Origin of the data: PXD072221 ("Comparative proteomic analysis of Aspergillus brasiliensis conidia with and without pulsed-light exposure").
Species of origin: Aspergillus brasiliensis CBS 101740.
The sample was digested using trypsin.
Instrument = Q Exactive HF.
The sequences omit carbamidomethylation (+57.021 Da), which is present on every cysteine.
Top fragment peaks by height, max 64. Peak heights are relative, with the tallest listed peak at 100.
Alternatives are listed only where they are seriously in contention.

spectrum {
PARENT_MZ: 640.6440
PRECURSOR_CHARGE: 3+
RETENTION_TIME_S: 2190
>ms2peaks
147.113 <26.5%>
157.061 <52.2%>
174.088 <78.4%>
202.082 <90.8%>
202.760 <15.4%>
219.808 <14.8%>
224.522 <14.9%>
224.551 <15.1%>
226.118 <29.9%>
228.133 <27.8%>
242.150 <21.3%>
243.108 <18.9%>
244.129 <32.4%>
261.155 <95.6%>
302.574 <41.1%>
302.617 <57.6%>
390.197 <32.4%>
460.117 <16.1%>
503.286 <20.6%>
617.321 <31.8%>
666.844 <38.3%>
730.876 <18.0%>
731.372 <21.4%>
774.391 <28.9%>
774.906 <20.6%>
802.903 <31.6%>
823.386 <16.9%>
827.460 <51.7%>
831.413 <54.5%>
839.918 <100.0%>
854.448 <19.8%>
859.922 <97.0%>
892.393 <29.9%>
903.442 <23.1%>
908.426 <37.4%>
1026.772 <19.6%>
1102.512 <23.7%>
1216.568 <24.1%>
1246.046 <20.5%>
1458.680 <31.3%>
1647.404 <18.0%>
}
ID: NSGGGSQFSRDPLNLENK
Confidence in the match: 0.99
Elemental formula: C79H126N26O30
Calculated mass: 1918.9133 Da
Precursor mass error: -1.6 ppm
Share of listed intensity explained: 55%
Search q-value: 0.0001
From protein: Ribosomal eL28/Mak16 domain-containing protein (ASPBRDRAFT_198802, A0A1L9UC31)
Location: 25-42
Species: Aspergillus brasiliensis
Order taken from the database: F8-D11, P12-L13
Ions assigned:
mz,ion
859.922,y16++
261.155,y2
202.082,b2
174.088,a2
831.413,y15++
827.460,y7
666.844,y11++
244.129,y2-NH3
390.197,y3
617.321,y5
802.903,y14++
774.391,y13++
228.133,LN internal
147.113,y1
903.442,y17++
731.372,y12++ isotope
503.286,y4
730.876,y12++